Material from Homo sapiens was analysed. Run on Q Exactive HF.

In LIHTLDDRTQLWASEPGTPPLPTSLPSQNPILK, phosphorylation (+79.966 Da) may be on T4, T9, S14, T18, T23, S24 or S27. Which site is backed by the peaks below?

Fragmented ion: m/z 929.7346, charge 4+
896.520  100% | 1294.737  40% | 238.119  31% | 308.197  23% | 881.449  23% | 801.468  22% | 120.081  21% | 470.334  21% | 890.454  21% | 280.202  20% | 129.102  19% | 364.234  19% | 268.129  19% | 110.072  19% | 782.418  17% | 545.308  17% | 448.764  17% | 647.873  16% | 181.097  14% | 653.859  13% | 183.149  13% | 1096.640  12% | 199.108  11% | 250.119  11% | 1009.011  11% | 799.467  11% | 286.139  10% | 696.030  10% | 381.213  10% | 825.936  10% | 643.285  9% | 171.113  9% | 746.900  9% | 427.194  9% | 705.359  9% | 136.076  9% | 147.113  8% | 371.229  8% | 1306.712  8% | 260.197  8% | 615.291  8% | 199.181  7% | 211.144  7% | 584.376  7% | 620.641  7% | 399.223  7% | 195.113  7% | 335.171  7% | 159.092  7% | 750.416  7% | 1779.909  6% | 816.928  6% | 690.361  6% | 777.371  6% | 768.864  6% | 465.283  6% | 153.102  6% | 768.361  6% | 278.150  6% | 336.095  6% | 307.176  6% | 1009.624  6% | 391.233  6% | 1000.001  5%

Modification at T18 explains b14++ at 825.936, b15++ at 890.454 and b15+ at 1779.909; modification at S14 does not. y12++ at 647.873, y15++ at 801.468 and y12+ at 1294.737 can be matched with the modification on T18, but not with it on T23. A modification at T18 accounts for y12++ at 647.873, y15++ at 801.468 and y12+ at 1294.737, whereas one at S24 does not. Position of the modification: T18. Written out: LIHTLDDRTQLWASEPGT(+79.97)PPLPTSLPSQNPILK.

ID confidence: 0.95
Identified fragments: imm(H) = 110.072; y1-H2O+ = 129.102; y1+ = 147.113; imm(W) = 159.092; internal PT-CO = 171.113; internal PT-H2O = 181.097; internal PL-CO = 183.149; internal PP = 195.113; internal PT = 199.108; a2+ = 199.181; internal PL = 211.144; y2+ = 260.197; internal PTS-H2O = 268.129; internal PTS = 286.139; internal PPL = 308.197; internal PGT(+79.97) = 336.095; b3+ = 364.234; y7-H2O++ = 391.233; internal LPTS = 399.223; internal PSQN = 427.194; y8++ = 448.764; b4+ = 465.283; y4+ = 470.334; y5+ = 584.376; internal PGT(+79.97)PPL = 643.285; y12++ = 647.873; b11++ = 653.859; b12++ = 746.900; b13++ = 782.418; y7+ = 799.467; y15++ = 801.468; b14-H2O++ = 816.928; b14++ = 825.936; b15-H2O++ = 881.449; b15++ = 890.454; y8+ = 896.520; b18-H3PO4++ = 1009.011; y10+ = 1096.640; y12+ = 1294.737; b11+ = 1306.712; b15+ = 1779.909